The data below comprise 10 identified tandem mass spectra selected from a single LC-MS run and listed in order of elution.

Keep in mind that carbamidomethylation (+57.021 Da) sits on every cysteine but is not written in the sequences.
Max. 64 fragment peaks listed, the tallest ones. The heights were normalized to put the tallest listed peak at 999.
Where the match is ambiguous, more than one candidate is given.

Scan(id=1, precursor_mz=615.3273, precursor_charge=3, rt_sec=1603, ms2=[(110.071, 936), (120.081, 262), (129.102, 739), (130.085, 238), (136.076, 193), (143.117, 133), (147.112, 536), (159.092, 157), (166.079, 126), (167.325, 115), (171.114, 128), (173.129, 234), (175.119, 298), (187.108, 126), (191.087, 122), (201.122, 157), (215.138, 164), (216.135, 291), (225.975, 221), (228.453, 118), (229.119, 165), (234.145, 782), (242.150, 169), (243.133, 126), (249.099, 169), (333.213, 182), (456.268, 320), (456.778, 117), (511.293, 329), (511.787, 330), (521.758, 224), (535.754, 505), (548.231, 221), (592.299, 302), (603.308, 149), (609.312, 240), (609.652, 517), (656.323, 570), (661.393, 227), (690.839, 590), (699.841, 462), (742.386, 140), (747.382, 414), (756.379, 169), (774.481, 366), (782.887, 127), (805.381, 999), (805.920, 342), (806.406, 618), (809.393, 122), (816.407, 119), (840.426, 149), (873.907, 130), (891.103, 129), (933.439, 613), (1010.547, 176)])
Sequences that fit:
1) RQEYLDQHLQSLVSK - secure, 99%
Modified residues: none
Observed mass: 1842.960 Da
Stretches of unproven order: R1-D6
Annotated peaks:
- y1, 147.11
- y2, 234.15
- y3, 333.21
- y6, 661.39
- y7, 774.48
- y8++, 456.27
- b6, 805.38
- b7, 933.44
- b8++, 535.75
- b9++, 592.30
- b10++, 656.32
- b11++, 699.84
- b12++, 756.38
- b13++, 805.92
- y1-H2O, 129.10
- y1-NH3, 130.09
- y2-H2O, 216.14
- y4-NH3++, 215.14
- y9-H2O++, 511.29
- y9-NH3++, 511.79
- b11-H2O++, 690.84
- b12-H2O++, 747.38
- b14-H2O++, 840.43
- precursor-NH3+++, 609.65
- internal-SL-CO, 173.13
- internal-VS, 187.11
- internal-SL, 201.12
- internal-LD, 229.12
- internal-LQ, 242.15
- H immonium, 110.07
- Y immonium, 136.08

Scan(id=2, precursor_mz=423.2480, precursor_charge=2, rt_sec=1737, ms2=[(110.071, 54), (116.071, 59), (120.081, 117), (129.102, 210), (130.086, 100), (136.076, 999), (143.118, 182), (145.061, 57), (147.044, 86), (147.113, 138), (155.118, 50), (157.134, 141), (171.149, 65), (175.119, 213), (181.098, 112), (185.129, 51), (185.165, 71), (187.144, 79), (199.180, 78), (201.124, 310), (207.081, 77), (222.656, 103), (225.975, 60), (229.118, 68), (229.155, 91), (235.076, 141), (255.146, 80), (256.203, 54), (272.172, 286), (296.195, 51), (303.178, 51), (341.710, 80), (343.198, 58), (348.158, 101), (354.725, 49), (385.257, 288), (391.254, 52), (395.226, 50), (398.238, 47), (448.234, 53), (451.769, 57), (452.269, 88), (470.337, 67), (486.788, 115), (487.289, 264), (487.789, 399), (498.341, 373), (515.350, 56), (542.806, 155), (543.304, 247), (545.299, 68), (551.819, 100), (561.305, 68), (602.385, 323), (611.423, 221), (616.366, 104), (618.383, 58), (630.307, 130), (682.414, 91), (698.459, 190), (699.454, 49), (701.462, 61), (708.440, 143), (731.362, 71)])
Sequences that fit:
1) M[Oxidation]SLLIPR - secure, 99%
Modified residues: oxidation on M1
Observed mass: 844.481 Da
Stretches of unproven order: none
Annotated peaks:
- y1, 175.12
- y2, 272.17
- y3, 385.26
- y4, 498.34
- y5, 611.42
- y6, 698.46
- b2, 235.08
- b3, 348.16
- y2-NH3, 255.15
- a2, 207.08

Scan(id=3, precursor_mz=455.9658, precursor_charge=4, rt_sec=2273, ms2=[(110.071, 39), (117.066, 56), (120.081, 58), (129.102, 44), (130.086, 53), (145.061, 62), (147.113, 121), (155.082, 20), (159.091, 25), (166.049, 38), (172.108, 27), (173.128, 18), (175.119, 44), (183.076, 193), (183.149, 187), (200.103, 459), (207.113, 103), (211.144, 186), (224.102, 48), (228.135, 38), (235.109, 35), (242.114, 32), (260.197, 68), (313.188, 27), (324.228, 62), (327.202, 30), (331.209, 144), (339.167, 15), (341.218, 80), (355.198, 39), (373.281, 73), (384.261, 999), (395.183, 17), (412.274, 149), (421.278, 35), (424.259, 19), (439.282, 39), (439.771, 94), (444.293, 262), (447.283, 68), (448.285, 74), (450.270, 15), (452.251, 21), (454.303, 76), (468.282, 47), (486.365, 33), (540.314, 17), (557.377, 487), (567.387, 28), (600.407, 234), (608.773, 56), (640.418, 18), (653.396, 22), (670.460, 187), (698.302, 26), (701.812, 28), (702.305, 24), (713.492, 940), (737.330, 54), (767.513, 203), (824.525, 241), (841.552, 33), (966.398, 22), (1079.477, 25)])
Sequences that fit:
1) ISFAWHIMHSGDYEK - probable, 90%
Modified residues: none
Observed mass: 1819.834 Da
Stretches of unproven order: I1-F3, M8-H9, S10-E14
Annotated peaks:
- y1, 147.11
- y6, 698.30
- y8, 966.40
- y9, 1079.48
- y10++, 608.77
- y11++, 701.81
- y12++, 737.33
- y1-H2O, 129.10
- y1-NH3, 130.09
- a2, 173.13
- H immonium, 110.07
- F immonium, 120.08
- W immonium, 159.09
Probable second peptide in the scan: AQINILIK, charge 2, m/z 456.80; its peaks: b2 200.10, y2 260.20, b3 313.19, y3 373.28, y4 486.37, b5 540.31, y5 600.41, b6 653.40, y6 713.49, y7 841.55

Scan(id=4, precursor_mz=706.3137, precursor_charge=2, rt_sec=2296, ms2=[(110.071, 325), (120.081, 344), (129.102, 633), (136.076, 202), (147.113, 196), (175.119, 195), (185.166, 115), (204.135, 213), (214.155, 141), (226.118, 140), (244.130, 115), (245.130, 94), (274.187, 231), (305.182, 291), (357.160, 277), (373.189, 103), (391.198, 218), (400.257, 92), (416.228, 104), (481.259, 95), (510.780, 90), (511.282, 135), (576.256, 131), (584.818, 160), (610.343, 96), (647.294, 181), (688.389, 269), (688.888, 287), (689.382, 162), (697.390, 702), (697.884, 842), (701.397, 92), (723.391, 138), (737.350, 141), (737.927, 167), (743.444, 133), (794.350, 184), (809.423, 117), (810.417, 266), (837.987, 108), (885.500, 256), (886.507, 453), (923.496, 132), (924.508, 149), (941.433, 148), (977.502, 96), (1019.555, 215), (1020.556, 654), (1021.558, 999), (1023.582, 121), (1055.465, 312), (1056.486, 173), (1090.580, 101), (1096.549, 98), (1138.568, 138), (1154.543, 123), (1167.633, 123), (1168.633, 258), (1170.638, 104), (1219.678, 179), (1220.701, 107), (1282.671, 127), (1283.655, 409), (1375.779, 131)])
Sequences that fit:
1) CPVNFFACPSGR - probable, 90%
Modified residues: only the fixed ones
Observed mass: 1410.613 Da
Stretches of unproven order: C1-P2, P9-G11
Annotated peaks:
- y1, 175.12
- y4, 416.23
- y5, 576.26
- y6, 647.29
- y8, 941.43
- y9, 1055.47
- y10, 1154.54
- b3, 357.16
- F immonium, 120.08

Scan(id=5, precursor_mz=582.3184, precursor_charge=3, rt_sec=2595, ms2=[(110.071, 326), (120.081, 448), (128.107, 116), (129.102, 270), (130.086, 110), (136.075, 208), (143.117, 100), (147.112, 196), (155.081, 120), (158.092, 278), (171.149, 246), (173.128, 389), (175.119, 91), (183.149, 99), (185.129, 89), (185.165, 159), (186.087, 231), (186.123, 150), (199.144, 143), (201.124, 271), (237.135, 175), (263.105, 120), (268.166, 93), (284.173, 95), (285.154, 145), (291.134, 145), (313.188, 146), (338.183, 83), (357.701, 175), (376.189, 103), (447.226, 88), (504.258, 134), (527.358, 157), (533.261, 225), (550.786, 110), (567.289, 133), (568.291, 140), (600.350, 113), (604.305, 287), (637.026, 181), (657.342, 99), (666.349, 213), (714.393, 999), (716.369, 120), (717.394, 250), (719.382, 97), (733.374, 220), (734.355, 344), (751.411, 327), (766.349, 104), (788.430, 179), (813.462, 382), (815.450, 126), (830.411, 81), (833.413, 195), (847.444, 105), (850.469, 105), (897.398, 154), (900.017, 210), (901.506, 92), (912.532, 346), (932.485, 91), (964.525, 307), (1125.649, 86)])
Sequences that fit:
1) VTGSFQNVVVPLGYHK - secure, 99%
Modified residues: none
Observed mass: 1743.933 Da
Stretches of unproven order: V1-T2, G3-Q6, P11-L12, G13-Y14
Annotated peaks:
- y1, 147.11
- y2, 284.17
- y4, 504.26
- y6, 714.39
- y6++, 357.70
- y7, 813.46
- y8, 912.53
- y10, 1125.65
- b2, 201.12
- b7, 734.36
- b8, 833.41
- b9, 932.49
- y1-H2O, 129.10
- y1-NH3, 130.09
- a2, 173.13
- internal-VV-CO, 171.15
- internal-VV, 199.14
- internal-PLG, 268.17
- internal-NVV, 313.19
- internal-PLGYH, 568.29
- H immonium, 110.07
- F immonium, 120.08
- Y immonium, 136.08

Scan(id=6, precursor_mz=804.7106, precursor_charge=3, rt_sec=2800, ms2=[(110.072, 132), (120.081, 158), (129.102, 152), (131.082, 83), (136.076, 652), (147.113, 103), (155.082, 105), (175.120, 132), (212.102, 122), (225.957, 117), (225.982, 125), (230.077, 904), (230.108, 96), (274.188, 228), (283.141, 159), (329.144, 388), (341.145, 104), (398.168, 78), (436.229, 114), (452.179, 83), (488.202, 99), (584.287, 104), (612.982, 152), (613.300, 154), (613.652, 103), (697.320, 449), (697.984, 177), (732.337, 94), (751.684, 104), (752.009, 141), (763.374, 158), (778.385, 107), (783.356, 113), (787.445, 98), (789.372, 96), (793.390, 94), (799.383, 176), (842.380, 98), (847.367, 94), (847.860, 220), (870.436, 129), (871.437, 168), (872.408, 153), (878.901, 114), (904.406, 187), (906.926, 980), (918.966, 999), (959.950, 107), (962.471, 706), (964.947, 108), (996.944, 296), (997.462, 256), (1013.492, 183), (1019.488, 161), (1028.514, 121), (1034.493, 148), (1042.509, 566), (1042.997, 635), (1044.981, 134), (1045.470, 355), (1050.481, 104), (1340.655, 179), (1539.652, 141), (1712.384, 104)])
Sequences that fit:
1) DNVCSPGGATIHALHVMESGGFR - probable, 90%
Modified residues: only the fixed ones
Observed mass: 2411.110 Da
Stretches of unproven order: D1-N2, G7-I11, H12-L14, H15-V16, M17-S19, G20-F22
Annotated peaks:
- y1, 175.12
- y4, 436.23
- y7, 783.36
- y9, 1019.49
- y12, 1340.66
- y17++, 870.44
- y18++, 918.97
- y19++, 962.47
- y20++, 1042.51
- b2, 230.08
- b3, 329.14
- b14++, 697.32
- b17-NH3++, 872.41
- internal-PGG, 212.10
- internal-PGGA, 283.14
- H immonium, 110.07
- F immonium, 120.08

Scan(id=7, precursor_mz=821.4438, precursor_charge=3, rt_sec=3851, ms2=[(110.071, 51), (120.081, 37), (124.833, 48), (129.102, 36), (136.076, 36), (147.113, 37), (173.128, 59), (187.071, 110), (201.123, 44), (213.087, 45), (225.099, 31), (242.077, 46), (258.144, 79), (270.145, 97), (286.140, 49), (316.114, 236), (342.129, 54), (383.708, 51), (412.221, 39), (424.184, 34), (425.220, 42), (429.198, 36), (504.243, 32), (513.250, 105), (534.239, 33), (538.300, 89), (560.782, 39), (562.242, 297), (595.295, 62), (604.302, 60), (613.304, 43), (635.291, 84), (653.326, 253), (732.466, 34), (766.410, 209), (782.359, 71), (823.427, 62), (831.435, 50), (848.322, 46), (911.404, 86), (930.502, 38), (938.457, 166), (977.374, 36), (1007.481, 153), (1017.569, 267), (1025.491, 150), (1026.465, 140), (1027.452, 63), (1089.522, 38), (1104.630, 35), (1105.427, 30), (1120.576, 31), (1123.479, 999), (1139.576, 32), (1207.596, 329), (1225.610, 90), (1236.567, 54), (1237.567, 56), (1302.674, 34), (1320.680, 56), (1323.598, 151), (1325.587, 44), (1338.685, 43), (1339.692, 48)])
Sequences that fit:
1) ADEIPGPVTHEIVTAEAPYVLIK - probable, 90%
Modified residues: none
Observed mass: 2461.310 Da
Stretches of unproven order: A1-D2, P5-V13, T14-A17, P18-I22
Annotated peaks:
- y1, 147.11
- y6, 732.47
- y10, 1104.63
- y19++, 1017.57
- b2, 187.07
- b3, 316.11
- b4, 429.20
- y1-H2O, 129.10
- H immonium, 110.07
- Y immonium, 136.08
Probable second peptide in the scan: HSTVLDIGDSLSIPDEFTEEEK, charge 3, m/z 821.06; its peaks: b2 225.10, y4 534.24, b5 538.30, y5 635.29, b6 653.33, b7 766.41, y6 782.36, b8 823.43, y7 911.40, b9 938.46, b10 1025.49, y9 1123.48, b12 1225.61, y10 1236.57, y11 1323.60, b13 1338.69

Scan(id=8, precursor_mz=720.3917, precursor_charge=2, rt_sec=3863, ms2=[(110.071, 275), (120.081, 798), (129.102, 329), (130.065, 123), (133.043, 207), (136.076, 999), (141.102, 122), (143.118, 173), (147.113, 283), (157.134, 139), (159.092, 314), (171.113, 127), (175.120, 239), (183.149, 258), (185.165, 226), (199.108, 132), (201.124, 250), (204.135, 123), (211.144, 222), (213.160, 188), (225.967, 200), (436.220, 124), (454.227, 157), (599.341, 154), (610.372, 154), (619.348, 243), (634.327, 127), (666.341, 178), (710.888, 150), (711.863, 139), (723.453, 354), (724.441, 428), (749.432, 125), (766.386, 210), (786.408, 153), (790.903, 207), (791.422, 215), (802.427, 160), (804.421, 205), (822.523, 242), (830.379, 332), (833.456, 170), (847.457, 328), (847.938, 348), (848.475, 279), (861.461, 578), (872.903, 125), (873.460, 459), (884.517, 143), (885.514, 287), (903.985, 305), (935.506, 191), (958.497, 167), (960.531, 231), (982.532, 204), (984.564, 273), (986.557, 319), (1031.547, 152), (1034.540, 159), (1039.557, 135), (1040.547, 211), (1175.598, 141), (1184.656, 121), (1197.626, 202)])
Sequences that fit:
1) ENPLLAEVEALNK - probable, 90%
Modified residues: none
Observed mass: 1438.769 Da
Stretches of unproven order: E1-L4, E7-N12
Annotated peaks:
- y1, 147.11
- y7, 802.43
- y8, 873.46
- y9, 986.56
- b4, 454.23
- y1-H2O, 129.10
- b4-H2O, 436.22
- precursor-NH3++, 711.86

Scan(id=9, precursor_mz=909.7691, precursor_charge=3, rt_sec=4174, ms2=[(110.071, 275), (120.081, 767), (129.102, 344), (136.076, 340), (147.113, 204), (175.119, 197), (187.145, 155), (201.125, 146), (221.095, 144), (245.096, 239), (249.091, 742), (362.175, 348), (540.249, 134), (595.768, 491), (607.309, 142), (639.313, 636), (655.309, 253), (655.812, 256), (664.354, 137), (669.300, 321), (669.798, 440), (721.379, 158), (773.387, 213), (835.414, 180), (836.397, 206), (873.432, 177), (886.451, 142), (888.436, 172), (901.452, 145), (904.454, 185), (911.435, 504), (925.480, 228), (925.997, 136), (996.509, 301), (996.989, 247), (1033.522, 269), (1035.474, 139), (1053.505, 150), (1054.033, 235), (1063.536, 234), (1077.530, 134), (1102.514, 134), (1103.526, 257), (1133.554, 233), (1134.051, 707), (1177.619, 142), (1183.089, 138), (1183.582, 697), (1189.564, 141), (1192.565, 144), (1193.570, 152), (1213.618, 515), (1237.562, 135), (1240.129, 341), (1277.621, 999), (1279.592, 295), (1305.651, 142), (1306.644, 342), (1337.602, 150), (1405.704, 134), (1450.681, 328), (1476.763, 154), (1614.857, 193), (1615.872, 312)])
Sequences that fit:
1) QRPVGDDFM[Oxidation]QFLPM[Oxidation]FLSDNPNVK - probable, 90%
Modified residues: oxidation on M9 and oxidation on M14
Observed mass: 2726.285 Da
Stretches of unproven order: Q1-Q10, P13-M14, F15-L16, S17-V22
Annotated peaks:
- y1, 147.11
- y7, 773.39
- y9, 1033.52
- y11, 1277.62
- y11++, 639.31
- b10++, 595.77
- b11, 1337.60
- b11++, 669.30
- b12, 1450.68
- y1-H2O, 129.10
- y11-CH4SO, 1213.62
- precursor-CH4SO+++, 888.44
- F immonium, 120.08
- b11++ isotope, 669.80
Probable second peptide in the scan: M[Oxidation]TLVCDAAPHPLVLDLQGDLDNFR, charge 3, m/z 909.45; its peaks: y1 175.12, b2 249.09, b3 362.18, y9 1077.53, y10 1192.57, y11 1305.65, y14 1614.86

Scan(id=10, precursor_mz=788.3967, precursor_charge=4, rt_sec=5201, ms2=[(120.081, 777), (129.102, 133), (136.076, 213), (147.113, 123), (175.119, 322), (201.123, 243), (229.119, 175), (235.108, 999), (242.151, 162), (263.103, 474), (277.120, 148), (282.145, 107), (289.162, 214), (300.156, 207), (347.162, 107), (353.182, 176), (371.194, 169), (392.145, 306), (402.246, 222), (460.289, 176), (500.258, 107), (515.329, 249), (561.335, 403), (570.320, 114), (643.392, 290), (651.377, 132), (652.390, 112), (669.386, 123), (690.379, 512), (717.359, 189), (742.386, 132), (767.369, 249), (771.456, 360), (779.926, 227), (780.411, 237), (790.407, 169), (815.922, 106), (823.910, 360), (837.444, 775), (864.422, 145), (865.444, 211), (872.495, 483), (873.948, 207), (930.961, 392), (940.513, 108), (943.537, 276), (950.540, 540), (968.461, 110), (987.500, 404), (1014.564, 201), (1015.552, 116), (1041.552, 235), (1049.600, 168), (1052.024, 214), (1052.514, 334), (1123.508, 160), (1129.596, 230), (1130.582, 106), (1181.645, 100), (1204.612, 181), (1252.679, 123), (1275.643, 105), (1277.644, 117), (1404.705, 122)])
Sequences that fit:
1) QILNTVSNDAEDQTAADLAMVLFETATLR - probable, 90%
Modified residues: none
Observed mass: 3149.558 Da
Stretches of unproven order: Q1-I2, L3-T5, S7-M20, A26-L28
Annotated peaks:
- y1, 175.12
- y4, 460.29
- y5, 561.34
- y6, 690.38
- y7, 837.44
- y8, 950.54
- y9, 1049.60
- b2, 242.15
- b5, 570.32
- b6, 669.39
- b6-H2O, 651.38
- b9-NH3, 968.46
- internal-ADL, 300.16
- internal-AADL, 371.19
- F immonium, 120.08

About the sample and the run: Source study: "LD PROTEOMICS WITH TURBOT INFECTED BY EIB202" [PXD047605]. The sample was sourced from Scophthalmus maximus. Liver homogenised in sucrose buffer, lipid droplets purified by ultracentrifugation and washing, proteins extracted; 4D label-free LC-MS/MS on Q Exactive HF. Experimental condition: material: liver lipid droplets; time: 48 hours post-injection; treatment: PBS injection (control). Digestion protease: trypsin. Run on Q Exactive HF, fragmented with HCD.